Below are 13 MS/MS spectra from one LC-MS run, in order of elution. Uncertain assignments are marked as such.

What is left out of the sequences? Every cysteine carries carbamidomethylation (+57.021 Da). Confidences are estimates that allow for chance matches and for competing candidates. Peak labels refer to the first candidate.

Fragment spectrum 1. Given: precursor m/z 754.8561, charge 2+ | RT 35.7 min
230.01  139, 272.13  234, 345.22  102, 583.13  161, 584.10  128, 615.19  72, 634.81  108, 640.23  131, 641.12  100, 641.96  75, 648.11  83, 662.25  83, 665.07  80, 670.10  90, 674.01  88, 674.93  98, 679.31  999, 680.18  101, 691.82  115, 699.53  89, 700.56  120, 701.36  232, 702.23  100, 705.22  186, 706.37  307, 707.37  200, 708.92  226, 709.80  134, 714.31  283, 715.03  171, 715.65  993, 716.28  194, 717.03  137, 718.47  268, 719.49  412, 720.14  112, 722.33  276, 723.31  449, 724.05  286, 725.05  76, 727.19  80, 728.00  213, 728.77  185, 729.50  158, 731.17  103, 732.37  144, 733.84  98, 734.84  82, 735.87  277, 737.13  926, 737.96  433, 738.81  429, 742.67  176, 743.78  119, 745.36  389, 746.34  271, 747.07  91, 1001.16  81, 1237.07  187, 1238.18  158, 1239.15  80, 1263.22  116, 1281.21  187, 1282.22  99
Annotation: nothing assigned
Best candidate: unidentified

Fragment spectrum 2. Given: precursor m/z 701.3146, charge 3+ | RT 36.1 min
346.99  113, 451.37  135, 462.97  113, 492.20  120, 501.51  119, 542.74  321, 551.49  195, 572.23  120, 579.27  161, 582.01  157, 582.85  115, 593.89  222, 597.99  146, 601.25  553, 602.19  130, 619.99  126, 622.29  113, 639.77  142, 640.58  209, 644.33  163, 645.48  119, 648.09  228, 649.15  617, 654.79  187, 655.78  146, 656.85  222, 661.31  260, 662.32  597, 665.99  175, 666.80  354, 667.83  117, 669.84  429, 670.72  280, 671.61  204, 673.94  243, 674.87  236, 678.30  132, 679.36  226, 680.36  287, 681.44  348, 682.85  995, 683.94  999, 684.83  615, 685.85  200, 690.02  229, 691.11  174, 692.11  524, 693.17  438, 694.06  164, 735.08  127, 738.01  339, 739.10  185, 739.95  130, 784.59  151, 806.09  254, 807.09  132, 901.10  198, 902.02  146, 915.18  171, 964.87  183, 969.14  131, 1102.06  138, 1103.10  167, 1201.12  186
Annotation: y5 at 681.44 | y6 at 738.01 | y7^2 at 451.37 | b7 at 644.33 | b12^2 at 601.25 | b13^2 at 682.85 | b11-H2O^2 at 542.74 | b13-H2O^2 at 673.94 | y6 isotope at 739.10
Best candidate: IASSNGNDETIVYGM(+15.99)AQCR
Match confidence: 55%
Runners-up: none of these 45%

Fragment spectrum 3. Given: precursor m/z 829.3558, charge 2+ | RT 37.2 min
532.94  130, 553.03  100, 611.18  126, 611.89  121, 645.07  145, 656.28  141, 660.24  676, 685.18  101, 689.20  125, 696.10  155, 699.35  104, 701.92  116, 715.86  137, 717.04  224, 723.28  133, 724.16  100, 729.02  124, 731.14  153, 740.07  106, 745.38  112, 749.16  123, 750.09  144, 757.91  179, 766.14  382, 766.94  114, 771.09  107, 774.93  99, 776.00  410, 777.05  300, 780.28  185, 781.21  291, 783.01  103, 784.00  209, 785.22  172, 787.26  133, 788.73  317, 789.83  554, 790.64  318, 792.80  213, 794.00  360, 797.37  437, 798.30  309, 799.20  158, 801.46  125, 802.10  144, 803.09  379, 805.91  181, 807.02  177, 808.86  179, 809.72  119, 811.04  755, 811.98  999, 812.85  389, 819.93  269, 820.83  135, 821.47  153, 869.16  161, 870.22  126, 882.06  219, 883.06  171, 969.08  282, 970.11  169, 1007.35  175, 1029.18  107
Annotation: nothing assigned
Best candidate: no peptide assigned

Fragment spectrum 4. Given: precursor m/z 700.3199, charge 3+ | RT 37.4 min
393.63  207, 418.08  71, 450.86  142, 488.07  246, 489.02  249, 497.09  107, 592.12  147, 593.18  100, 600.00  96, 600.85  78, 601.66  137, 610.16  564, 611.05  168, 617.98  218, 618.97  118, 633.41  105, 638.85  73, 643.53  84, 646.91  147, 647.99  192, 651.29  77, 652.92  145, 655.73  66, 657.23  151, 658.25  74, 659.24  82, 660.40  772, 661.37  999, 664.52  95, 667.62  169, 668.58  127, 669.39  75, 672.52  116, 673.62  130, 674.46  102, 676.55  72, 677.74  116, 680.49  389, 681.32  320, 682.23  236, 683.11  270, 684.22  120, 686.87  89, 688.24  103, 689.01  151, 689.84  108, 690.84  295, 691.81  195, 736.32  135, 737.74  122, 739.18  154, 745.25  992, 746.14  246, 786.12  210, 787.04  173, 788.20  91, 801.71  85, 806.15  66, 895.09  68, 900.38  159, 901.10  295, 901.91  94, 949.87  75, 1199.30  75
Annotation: y3 at 418.08 | y4 at 489.02 | y5 at 617.98 | y6 at 689.01 | y7 at 786.12 | y7^2 at 393.63 | y8 at 900.38 | y12^2 at 680.49 | y13^2 at 745.25 | y14^2 at 801.71 | y16^2 at 901.10 | b5 at 497.09 | b6 at 610.16 | b7 at 739.18 | b11 at 1199.30 | b12^2 at 657.23 | b15^2 at 806.15 | b11^2 or y5-H2O at 600.00 | b6 isotope at 611.05 | y5 isotope at 618.97
Best candidate: AINPTLECN(+0.98)GQNPAEAQDR
Match confidence: 90%
Runners-up: AINPTLECNGQ(+0.98)NPAEAQDR 5%
PTMs: deamidation on N9

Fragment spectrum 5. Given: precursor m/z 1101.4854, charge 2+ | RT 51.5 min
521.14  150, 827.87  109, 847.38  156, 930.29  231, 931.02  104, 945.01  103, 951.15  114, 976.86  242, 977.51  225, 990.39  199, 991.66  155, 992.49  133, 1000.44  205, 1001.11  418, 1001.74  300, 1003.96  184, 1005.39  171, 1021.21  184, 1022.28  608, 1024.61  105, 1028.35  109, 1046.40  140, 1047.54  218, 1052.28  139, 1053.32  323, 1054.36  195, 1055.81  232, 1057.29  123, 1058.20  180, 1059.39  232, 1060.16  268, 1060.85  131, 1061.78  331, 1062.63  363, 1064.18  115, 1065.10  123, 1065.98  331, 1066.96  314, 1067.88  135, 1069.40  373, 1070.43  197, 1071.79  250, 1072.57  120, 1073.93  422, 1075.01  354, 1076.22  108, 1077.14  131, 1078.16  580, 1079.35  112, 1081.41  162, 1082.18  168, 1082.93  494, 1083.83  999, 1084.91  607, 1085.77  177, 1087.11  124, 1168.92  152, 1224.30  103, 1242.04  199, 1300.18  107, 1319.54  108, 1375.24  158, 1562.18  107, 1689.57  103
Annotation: y4 at 521.14 | y14 at 1689.57 | y17^2 at 1001.11 | y18^2 at 1058.20 | b9-NH3 at 1000.44
Best candidate: SNPTLQSECTAEEAYTWSK
Match confidence: 35%
Runners-up: none of these 65%

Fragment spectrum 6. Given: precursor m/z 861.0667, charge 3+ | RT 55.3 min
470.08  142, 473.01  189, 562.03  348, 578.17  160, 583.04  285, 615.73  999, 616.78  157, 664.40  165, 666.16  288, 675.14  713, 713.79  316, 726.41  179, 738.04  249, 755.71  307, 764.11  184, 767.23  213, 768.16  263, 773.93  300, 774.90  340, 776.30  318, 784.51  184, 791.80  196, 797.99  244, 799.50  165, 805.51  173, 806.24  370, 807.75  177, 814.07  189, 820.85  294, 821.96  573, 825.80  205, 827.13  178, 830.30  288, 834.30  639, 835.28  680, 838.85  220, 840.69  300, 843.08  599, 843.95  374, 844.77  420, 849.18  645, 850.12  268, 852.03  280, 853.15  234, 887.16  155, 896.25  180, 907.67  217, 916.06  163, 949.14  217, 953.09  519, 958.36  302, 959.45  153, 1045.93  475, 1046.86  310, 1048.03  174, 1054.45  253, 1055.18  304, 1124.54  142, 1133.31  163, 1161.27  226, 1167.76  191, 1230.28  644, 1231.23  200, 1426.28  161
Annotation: y6 at 666.16 | y7 at 767.23 | y8 at 896.25 | y10 at 1054.45 | y16^2 at 840.69 | y20^2 at 1055.18 | b4 at 473.01 | b12^2 at 664.40 | b13^2 at 713.79 | b18^2 at 958.36
Best candidate: DLDEPEDSNIQAVTTGETPYTSAK
Match confidence: 90%
PTMs: none

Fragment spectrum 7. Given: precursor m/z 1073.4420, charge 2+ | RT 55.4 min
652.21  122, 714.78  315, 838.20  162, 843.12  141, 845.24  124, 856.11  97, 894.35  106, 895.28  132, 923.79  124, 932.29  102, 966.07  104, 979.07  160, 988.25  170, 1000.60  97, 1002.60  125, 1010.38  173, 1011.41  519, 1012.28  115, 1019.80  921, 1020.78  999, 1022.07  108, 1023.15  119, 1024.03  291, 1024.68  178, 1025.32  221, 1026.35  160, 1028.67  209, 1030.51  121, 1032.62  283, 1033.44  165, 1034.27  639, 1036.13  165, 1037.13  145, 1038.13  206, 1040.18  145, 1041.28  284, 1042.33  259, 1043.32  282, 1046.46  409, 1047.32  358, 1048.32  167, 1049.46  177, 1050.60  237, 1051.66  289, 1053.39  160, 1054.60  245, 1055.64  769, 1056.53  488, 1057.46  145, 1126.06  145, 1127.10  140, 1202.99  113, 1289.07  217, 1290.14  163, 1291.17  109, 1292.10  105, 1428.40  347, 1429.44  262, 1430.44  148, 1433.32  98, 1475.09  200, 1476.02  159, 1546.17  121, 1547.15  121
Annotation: y8 at 979.07 | y9 at 1126.06 | y10 at 1289.07 | y11 at 1475.09 | y12 at 1546.17 | y14^2 at 894.35 | b7 at 856.11 | b7-H2O at 838.20 | y10 isotope at 1290.14 | y11 isotope at 1476.02 | y12 isotope at 1547.15
Best candidate: EEVIQAWYM(+15.99)DDSDEDQR via the M+1 peak
Match confidence: 60%
Runners-up: none of these 40%

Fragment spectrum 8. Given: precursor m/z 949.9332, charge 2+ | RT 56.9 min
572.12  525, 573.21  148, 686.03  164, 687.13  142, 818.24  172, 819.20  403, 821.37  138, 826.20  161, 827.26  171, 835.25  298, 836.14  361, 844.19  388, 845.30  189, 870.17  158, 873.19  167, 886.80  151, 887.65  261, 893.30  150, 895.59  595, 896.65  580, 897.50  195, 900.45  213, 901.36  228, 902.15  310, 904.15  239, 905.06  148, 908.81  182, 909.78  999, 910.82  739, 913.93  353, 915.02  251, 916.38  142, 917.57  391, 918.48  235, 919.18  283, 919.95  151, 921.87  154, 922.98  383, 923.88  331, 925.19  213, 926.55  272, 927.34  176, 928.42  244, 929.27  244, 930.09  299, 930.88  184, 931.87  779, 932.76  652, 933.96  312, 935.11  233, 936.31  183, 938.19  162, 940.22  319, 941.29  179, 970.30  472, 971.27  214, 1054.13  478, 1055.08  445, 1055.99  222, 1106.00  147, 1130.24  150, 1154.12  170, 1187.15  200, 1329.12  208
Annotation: y5 at 572.12 | y15^2 at 819.20 | y5 isotope at 573.21
Best candidate: DFYGNDGPSPYNPLQSK
Match confidence: 65%
Runners-up: none of these 35%

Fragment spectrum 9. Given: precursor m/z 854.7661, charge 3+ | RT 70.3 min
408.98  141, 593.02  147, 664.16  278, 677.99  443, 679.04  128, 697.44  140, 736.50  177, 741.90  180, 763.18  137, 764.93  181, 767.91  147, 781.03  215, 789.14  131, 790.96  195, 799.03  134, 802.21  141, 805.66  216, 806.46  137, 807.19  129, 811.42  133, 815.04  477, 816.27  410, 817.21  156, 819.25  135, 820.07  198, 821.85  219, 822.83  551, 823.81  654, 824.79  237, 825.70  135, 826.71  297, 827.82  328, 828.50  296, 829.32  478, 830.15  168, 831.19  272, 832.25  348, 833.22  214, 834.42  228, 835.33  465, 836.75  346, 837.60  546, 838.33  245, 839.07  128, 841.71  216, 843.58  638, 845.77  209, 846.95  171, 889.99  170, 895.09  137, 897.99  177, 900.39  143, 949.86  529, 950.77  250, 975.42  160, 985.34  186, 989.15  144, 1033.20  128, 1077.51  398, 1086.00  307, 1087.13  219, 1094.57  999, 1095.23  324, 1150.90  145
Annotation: y12^2 at 697.44 | y19^2 at 1094.57 | b7 at 829.32 | b12^2 at 677.99 | b14^2 at 843.58 | b15^2 at 900.39 | b16^2 at 949.86 | b19^2 at 1077.51 | b7 isotope at 830.15
Best candidate: NFLPGYHQVIQGEW(+15.99)NVAAIAYR
Match confidence: 65%
Runners-up: none of these 35%

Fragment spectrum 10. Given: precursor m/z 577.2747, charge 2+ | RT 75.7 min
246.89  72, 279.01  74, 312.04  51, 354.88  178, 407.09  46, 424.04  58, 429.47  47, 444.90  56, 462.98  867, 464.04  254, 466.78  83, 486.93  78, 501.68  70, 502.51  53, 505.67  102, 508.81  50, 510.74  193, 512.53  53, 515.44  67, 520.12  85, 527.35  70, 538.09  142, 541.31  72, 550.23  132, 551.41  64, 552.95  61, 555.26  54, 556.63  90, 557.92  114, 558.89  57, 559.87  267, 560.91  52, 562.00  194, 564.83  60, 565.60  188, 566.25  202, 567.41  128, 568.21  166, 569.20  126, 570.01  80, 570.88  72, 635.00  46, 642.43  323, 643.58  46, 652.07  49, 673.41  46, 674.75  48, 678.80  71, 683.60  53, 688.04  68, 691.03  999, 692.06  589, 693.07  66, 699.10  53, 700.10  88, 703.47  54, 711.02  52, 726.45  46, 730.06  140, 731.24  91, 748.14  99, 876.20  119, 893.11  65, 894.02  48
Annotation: nothing assigned
Best candidate: unidentified

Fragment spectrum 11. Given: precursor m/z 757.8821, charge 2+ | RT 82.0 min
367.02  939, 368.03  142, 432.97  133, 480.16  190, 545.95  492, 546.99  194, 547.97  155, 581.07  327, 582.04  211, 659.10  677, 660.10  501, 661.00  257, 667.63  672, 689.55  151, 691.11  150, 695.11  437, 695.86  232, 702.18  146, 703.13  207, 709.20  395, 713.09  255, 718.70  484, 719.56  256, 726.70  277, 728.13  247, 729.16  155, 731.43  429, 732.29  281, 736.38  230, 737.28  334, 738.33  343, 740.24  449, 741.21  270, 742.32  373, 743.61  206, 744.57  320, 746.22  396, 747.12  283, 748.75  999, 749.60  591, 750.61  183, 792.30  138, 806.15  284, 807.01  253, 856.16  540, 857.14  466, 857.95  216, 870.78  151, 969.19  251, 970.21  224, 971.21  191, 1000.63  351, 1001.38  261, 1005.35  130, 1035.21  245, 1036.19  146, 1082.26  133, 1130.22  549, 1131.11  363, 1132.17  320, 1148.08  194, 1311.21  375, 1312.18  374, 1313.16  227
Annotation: y3 at 367.02 | y4 at 480.16 | y5 at 581.07 | y6 at 709.20 | y7 at 856.16 | y8 at 969.19 | y9 at 1082.26 | b4 at 432.97 | b5 at 545.95 | b6 at 659.10 | b7 at 806.15 | b9 at 1035.21 | b11 at 1311.21 | y6-H2O at 691.11 | precursor-H2O^2 at 748.75 | y3 isotope at 368.03 | b5 isotope at 546.99 | b9 isotope at 1036.19 | b11 isotope at 1312.18
Best candidate: (+27.99)-AGM(+15.99)ELLFQTIYGK
Match confidence: 85%
Runners-up: none of these 15%
PTMs: formylation on the N-terminus and oxidation on M3

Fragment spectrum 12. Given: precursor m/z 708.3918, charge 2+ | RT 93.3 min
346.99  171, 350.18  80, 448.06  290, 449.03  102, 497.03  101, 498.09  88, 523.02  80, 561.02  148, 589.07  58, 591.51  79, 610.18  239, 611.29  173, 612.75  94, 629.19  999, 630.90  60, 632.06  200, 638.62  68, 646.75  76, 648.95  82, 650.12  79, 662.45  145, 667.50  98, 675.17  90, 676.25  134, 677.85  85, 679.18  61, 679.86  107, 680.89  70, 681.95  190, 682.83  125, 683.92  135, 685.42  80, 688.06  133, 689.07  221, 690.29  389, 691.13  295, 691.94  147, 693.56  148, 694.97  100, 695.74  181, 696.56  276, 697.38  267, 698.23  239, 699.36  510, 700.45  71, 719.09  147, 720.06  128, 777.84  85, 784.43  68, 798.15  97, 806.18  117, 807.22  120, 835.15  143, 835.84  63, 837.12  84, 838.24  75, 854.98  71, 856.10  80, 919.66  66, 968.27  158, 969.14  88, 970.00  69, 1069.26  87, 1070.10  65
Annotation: y3 at 346.99 | y4 at 448.06 | y5 at 561.02 | y6 at 632.06 | y7 at 719.09 | y8 at 806.18 | b6 at 497.03 | b7 at 610.18 | b9 at 784.43 | b11 at 968.27 | b12 at 1069.26 | b8-H2O at 679.18 | precursor-H2O^2 at 699.36 | y4 isotope at 449.03 | b11 isotope at 969.14 | b12 isotope at 1070.10
Best candidate: (+27.99)-AAALAALSSALTAEK
Match confidence: 85%
Runners-up: none of these 15%
PTMs: formylation on the N-terminus

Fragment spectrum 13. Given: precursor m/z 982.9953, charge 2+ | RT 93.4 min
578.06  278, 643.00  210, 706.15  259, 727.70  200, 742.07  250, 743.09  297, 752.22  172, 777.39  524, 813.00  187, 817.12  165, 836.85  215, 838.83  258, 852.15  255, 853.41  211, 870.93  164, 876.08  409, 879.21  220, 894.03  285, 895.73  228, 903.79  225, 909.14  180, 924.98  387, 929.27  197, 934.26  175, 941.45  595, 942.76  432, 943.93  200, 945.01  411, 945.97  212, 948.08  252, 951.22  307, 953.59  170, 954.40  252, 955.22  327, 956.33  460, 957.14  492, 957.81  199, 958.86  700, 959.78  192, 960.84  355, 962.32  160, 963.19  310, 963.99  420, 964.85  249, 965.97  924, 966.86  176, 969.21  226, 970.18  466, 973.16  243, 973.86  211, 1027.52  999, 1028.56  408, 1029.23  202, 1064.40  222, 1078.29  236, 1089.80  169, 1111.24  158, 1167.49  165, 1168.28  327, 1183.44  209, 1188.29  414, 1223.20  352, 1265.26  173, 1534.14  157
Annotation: y5 at 578.06 | y6 at 706.15 | y7 at 777.39 | y8 at 876.08 | y11 at 1223.20 | b6 at 643.00 | b7 at 742.07 | b8 at 813.00 | b11 at 1188.29 | precursor-H2O^2 at 973.86
Best candidate: (+27.99)-AAFDPLVAEFVAQM(+15.99)GQVK
Match confidence: 35%
Runners-up: none of these 65%

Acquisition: Digestion was done with trypsin. Fragmented using CID. Expect fragment mass errors of up to 0.5 m/z.